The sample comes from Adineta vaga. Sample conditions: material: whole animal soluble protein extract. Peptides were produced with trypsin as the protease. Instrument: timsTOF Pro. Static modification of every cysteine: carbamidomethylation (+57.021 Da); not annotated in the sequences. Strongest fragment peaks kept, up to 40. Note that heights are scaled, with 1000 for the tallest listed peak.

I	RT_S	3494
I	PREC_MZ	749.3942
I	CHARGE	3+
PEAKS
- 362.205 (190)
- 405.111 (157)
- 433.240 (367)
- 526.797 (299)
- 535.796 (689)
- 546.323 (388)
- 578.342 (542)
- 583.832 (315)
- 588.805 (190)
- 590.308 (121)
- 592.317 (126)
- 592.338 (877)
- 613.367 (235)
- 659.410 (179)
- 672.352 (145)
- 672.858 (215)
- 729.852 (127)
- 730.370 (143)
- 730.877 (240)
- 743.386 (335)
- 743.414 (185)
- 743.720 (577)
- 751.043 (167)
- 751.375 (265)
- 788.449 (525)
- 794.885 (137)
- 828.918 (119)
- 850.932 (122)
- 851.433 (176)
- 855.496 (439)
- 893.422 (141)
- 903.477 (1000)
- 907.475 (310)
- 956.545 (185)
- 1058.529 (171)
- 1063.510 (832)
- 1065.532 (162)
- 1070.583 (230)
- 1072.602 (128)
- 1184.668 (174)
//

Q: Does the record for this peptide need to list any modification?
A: Negative.

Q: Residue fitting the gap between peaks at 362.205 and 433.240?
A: The gap is 71.035, which matches alanine (A), residue mass 71.037.

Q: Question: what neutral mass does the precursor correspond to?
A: 2245.161 Da, obtained as 3 × (m/z − 1.00728).

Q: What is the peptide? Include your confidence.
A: KKENIELTNICDELLATNK - 0.99

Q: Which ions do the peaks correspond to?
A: 362.205 y3, 433.240 y4, 546.323 y5, 659.410 y6, 788.449 y7, 903.477 y8, 1063.510 y9, 588.805 y10++, 613.367 b5, 855.496 b7, 956.545 b8, 1070.583 b9, 535.796 b9++, 592.338 b10++, 672.352 b11++, 850.932 b14++, 907.475 b15++, 526.797 b9-H2O++, 583.832 b10-NH3++, 743.386 p-H2O+++, 743.720 p-NH3+++, 405.111 CDE internal, 672.858 b11++ iso1, 851.433 b14++ iso1

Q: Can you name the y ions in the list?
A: y3, y4, y5, y6, y7, y8, y9 and y10.

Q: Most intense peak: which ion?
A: m/z 903.477 is y8: the last 8 residues (DELLATNK), charge 1+.

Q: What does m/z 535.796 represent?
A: It is b9++ at m/z 535.796: the first 9 residues (KKENIELTN), charge 2+.